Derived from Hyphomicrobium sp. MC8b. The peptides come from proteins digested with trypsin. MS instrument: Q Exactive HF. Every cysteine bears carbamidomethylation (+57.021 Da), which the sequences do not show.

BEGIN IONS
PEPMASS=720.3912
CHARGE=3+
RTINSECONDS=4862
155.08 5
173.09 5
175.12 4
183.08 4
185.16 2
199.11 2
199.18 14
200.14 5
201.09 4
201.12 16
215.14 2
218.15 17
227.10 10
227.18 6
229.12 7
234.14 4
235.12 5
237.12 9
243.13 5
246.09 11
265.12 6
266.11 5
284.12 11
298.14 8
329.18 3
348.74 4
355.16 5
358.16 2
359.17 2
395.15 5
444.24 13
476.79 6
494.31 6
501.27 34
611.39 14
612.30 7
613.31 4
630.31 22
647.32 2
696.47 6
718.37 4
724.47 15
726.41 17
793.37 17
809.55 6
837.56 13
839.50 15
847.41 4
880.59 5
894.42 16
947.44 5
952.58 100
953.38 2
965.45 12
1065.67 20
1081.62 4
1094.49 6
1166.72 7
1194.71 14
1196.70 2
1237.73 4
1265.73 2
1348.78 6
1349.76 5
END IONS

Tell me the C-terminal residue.
Lysine [K].

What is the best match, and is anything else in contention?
{"ILLRDIIDLEATYEGPEAK": "very strong"}

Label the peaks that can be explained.
952.58 [b8] | 501.27 [y5] | 630.31 [y6] | 1065.67 [b9] | 793.37 [y7] | 218.15 [y2] | 201.12 [y2-17] | 894.42 [y8] | 724.47 [b6] | 611.39 [b5] | 1194.71 [b10] | 199.18 [a2] | 837.56 [b7] | 444.24 [y4] | 965.45 [y9] | 284.12 [int. EGP] | 227.10 [int. PE] | 237.12 [int. TY-28] | 298.14 [int. PEA] | 229.12 [int. DI] | 612.30 [y6-18] | 1348.78 [b12-18] | 227.18 [b2] | 809.55 [a7] | 476.79 [b8^2+] | 696.47 [a6] | 265.12 [int. TY] | 1094.49 [y10] | 155.08 [int. GP] | 1349.76 [b12-17] | 355.16 [int. GPEA] | 947.44 [y9-18] | 266.11 [int. EGP-18] | 200.14 [y2-18] | 243.13 [int. LE] | 173.09 [int. AT] | 183.08 [int. EA-18] | 201.09 [int. EA] | 329.18 [y3-18] | 199.11 [int. PE-28] | 358.16 [int. DLE] | 1265.73 [b11] | 215.14 [int. LE-28]